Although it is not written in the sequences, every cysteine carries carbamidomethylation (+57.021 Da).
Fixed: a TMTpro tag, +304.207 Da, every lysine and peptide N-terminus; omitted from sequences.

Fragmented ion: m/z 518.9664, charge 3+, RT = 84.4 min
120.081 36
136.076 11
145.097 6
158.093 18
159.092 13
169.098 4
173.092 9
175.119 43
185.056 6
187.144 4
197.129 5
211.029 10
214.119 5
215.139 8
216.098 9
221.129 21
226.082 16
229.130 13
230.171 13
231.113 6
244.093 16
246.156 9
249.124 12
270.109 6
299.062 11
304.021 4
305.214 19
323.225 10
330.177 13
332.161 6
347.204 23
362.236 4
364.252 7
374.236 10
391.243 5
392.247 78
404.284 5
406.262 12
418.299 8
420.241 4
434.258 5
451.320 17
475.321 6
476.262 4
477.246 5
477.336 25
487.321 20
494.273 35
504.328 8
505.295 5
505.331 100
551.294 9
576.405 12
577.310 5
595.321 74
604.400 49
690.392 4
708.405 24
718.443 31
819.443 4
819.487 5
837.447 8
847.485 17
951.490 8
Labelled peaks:
120.081 immonium F
145.097 TA-CO internal
158.093 y1-NH3
173.092 TA internal
175.119 y1
187.144 LT-CO internal
197.129 LT-H2O internal
214.119 VN internal
215.139 LT internal
216.098 NE-CO internal
221.129 TF-CO internal
226.082 NE-H2O internal
229.130 y2-NH3
231.113 TF-H2O internal
244.093 NE internal
246.156 y2
249.124 TF internal
305.214 tag ion
330.177 y3-NH3
347.204 y3
364.252 a1
392.247 b1
476.262 y4-H2O
477.246 y4-NH3
477.336 a2
487.321 b2-H2O
494.273 y4
505.331 b2
576.405 a3
577.310 y5-H2O
595.321 y5
604.400 b3
690.392 y6-H2O
708.405 y6
718.443 b4
819.443 y7-H2O
819.487 a5
837.447 y7
847.485 b5
951.490 y8
Sequence: SLVNELTFTAR
Match confidence: 99%
Modifications: only the fixed ones | Calculated mass: 1553.8738 Da | Error: +2.3 ppm | Explained intensity: 81% | From protein: Delta(3,5)-Delta(2,4)-dienoyl-CoA isomerase, mitochondrial (Ech1, Q62651) | Residues: 219-229 | Observed mass: 1553.877 Da | Order not fixed by the main ion series: none

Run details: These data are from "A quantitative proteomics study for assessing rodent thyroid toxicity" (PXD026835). The material is from Rattus norvegicus. Conditions of this sample: strain: Wistar (RjHan:WI), male; material: liver; fraction: 1. Enzyme used for proteolysis: trypsin. MS instrument: Q Exactive HF | fragmentation: HCD.